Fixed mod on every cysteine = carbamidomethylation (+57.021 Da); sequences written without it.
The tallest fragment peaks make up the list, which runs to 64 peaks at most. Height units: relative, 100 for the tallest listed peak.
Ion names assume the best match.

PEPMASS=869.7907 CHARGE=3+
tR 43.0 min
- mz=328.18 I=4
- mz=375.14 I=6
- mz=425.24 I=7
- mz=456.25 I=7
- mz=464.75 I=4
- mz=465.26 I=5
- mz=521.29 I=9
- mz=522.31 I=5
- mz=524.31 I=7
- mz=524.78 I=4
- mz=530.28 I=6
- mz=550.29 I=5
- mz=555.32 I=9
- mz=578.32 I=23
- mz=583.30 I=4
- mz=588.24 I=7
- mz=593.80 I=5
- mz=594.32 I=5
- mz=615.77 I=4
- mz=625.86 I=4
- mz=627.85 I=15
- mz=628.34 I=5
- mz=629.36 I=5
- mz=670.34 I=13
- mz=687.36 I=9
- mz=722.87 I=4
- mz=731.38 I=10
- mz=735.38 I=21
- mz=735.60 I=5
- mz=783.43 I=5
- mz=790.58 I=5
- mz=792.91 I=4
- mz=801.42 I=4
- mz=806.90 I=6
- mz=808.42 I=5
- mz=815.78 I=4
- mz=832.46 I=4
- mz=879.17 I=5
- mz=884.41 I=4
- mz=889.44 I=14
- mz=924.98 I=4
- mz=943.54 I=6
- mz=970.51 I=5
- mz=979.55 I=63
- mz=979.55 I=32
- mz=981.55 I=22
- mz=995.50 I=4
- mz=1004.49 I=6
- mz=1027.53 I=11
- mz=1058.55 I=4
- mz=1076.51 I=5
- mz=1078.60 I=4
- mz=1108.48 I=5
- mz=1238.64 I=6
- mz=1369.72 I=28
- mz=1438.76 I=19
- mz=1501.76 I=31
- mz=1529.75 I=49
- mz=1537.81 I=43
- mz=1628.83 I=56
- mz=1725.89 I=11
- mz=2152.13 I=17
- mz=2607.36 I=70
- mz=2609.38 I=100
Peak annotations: y4 456.25 | y5 +V 555.32 | y6 +D 670.34 | y7 +L 783.43 | y9 +PV 979.55 | y10 +V 1078.60 | y11 +C 1238.64 | y22+++ 808.42 | b5 550.29 | b6 +H 687.36 | b9++ +ALG 464.75 | b10++ +I 521.29 | b11++ +N 578.32 | b12++ +V 627.85 | b13 +D 1369.72 | b14 +C 1529.75 | b15 +V 1628.83 | b16 +P 1725.89 | b20 2152.13 | a14 1501.76 | parent 2607.36 | internal-VLD 328.18 | internal-PVLD 425.24 | internal-PVLDV 524.31
Peptide call: IAHDLHALGINVDCVPVLDVPDPK
Confidence: very strong
Alternatives: none in contention
PTMs: only the fixed ones; Error: -0.9 ppm; Explained intensity: 52%; Bond coverage: 15 of 23; Taxon: Caulobacter vibrioides; Measured neutral mass: 2606.350 Da; Specificity: one end was not made by the enzyme; Residues whose order the peaks leave open: I1-A2, H3-L5, A7-G9, P21-K24

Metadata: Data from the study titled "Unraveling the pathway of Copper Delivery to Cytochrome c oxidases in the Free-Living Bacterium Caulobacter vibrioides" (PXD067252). The sample was taken from Caulobacter vibrioides NA1000. The sample: strain: NA1000; material: whole cells. enzyme=trypsin. Acquisition was done on timsTOF Pro.